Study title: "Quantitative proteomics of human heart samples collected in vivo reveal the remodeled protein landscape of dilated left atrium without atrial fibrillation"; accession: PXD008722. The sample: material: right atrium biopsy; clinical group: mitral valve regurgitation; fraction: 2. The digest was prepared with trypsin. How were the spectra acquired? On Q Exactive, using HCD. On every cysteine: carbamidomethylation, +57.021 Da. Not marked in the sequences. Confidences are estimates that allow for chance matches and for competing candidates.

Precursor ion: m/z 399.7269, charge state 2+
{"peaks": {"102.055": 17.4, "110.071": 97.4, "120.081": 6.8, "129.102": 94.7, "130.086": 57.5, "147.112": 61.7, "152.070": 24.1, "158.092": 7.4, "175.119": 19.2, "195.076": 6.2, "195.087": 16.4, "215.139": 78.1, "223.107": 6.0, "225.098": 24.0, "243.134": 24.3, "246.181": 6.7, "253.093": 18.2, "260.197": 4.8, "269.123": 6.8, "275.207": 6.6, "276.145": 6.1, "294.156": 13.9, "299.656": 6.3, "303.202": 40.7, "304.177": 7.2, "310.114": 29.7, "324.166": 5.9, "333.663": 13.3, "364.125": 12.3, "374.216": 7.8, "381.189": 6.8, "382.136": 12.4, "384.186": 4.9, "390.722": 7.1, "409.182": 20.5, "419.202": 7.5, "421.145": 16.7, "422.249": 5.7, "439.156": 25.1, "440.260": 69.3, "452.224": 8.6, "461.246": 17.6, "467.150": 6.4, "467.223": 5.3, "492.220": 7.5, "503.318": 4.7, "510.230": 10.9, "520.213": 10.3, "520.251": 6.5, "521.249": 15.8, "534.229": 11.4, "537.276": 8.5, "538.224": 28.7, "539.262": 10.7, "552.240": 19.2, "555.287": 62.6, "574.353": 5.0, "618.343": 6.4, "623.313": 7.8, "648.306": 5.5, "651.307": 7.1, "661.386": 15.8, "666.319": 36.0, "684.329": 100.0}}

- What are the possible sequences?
  HSVQSIK, 0.99

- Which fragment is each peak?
  110.071: immonium H, 129.102: y1-H2O, 130.086: y1-NH3, 147.112: y1, 225.098: b2, 260.197: y2, 324.166: b3, 390.722: precursor-H2O(2+), 452.224: b4, 521.249: b5-H2O, 574.353: y5, 661.386: y6

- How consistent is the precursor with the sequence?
  The calculated m/z is 399.7271, so the error is -0.4 ppm.

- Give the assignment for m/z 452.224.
  Peak at m/z 452.224, assigned b4: the first 4 residues (HSVQ), charge 1+.

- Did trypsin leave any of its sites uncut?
  Count: 0.

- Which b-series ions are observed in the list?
  b2, b3 and b4.